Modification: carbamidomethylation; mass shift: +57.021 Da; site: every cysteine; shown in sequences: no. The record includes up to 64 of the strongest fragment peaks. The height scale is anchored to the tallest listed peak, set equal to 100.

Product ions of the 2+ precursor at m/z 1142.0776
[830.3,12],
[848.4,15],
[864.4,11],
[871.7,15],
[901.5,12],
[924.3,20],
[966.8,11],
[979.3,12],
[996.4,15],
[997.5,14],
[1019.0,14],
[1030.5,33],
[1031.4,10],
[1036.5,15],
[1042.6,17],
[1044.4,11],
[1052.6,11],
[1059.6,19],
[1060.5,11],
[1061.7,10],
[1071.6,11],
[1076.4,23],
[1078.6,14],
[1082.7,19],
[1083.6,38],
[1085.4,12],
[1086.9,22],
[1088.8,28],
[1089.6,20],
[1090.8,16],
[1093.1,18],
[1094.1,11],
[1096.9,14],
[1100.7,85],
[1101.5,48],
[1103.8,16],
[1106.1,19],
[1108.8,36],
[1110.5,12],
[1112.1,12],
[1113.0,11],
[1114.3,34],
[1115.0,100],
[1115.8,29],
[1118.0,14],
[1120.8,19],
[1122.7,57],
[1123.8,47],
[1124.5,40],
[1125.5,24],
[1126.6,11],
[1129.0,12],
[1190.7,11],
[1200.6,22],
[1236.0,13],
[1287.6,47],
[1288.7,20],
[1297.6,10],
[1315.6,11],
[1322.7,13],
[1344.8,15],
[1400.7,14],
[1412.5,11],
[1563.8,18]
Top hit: YDEALQYISGLEANQAGLTVK (probable, 90%)
Mods: none | Molecular formula: C101H159N25O35 | Calculated monoisotopic mass: 2282.1430 Da | Mass error: -1.0 ppm | Explained intensity: 19% | Bond coverage: 7 of 20 | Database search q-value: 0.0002 | Neutral mass: 2282.141 Da | Order taken from the database: Y1-Q6, G10-L11, N14-K21
Peaks accounted for: 1287.6 y13; 1083.6 b9; 1030.5 y10; 1200.6 y12; 1288.7 y13 isotope; 1563.8 y15; 996.4 b8; 1400.7 y14; 830.3 y8; 979.3 b8-NH3; 901.5 y9; 1031.4 y10 isotope

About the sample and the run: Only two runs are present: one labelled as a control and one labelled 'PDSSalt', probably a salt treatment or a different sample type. The digest was prepared with trypsin. MS/MS fragmentation: CID. Low-resolution MS/MS; allow 0.5 m/z on fragment masses.